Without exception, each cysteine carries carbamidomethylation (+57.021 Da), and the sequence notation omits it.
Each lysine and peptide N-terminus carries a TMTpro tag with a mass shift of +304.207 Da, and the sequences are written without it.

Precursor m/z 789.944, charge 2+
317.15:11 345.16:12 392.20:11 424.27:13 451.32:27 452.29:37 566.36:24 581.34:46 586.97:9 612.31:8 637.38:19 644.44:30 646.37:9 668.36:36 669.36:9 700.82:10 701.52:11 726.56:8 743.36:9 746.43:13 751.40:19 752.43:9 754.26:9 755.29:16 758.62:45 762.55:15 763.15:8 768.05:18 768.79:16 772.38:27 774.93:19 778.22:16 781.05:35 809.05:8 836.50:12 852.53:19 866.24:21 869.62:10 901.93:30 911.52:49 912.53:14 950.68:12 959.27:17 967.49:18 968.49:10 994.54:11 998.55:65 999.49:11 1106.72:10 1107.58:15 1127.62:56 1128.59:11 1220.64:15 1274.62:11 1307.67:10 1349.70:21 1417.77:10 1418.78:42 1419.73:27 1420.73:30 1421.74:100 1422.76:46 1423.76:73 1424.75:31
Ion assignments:
743.36,y7
911.52,y9
998.55,y10
1127.62,y11
452.29,b1
581.34,b2
668.36,b3
836.50,b5
994.54,b7
1107.58,b8
1220.64,b9
1307.67,b10
424.27,a1
781.05,prec-18^2
669.36,b3 isotope
912.53,y9 isotope
999.49,y10 isotope
1128.59,y11 isotope
Putative IDs:
#1 FESPATGILSPR, 99%
Molecular formula: C65[13C]7H116N16[15N]2O21
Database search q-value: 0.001
Protein: E3 SUMO-protein ligase RanBP2 (RANBP2, P49792)
Protein's organism: Homo sapiens
Precursor neutral mass: 1577.873 Da

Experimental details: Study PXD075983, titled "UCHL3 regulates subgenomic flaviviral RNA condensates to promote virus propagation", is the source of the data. Sample species: Homo sapiens. Sample conditions: strain: HEK293; material: streptavidin pulldown of cell lysate; extract: biotinylated proteins (BASU proximity labelling, streptavidin enrichment); mixed conditions: ZIKV sfRNA-BoxB or control RNA motif, Zika virus or mock infection. Digested with trypsin. The instrument in this experiment was Q Exactive HF; ions were fragmented by CID. Fragment tolerance: 0.5 m/z.